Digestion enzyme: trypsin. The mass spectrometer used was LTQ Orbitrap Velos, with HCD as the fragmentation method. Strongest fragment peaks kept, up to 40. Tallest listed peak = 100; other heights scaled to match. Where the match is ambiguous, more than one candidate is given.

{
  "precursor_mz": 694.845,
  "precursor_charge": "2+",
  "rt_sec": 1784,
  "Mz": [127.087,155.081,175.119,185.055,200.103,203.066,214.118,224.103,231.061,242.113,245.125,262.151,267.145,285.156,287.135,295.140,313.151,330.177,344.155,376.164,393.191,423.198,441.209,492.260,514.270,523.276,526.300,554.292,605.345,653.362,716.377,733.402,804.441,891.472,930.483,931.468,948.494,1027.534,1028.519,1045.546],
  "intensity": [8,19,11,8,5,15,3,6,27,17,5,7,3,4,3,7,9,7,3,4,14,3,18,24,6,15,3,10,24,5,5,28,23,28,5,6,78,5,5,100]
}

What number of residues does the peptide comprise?
13 amino acid residues.

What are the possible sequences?
DDLPGSAQIVMSR, 99%

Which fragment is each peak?
int. PG-CO 127.087, int. PG 155.081, y1 175.119, int. AQ 200.103, a2 203.066, int. PGS-H2O 224.103, b2 231.061, int. PGS 242.113, y2-NH3 245.125, y2 262.151, int. SAQ 287.135, int. PGSA 313.151, int. GSAQ 344.155, y3-NH3 376.164, y3 393.191, int. PGSAQ 441.209, y4 492.260, y10-H2O 2+ 514.270, y10 2+ 523.276, int. PGSAQI 554.292, y5 605.345, y6-NH3 716.377, y6 733.402, y7 804.441, y8 891.472, y9-H2O 930.483, y9-NH3 931.468, y9 948.494, y10-H2O 1027.534, y10-NH3 1028.519, y10 1045.546

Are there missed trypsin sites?
Count: 0.

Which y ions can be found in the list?
y1, y2, y3, y4, y5, y6, y7, y8, y9 and y10.

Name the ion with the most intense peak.
The ion observed at m/z 1045.546 is y10. It represents the last 10 residues (PGSAQIVMSR), charge 1+.

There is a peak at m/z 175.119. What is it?
What appears at m/z 175.119 is y1, namely the last residue (R), charge 1+.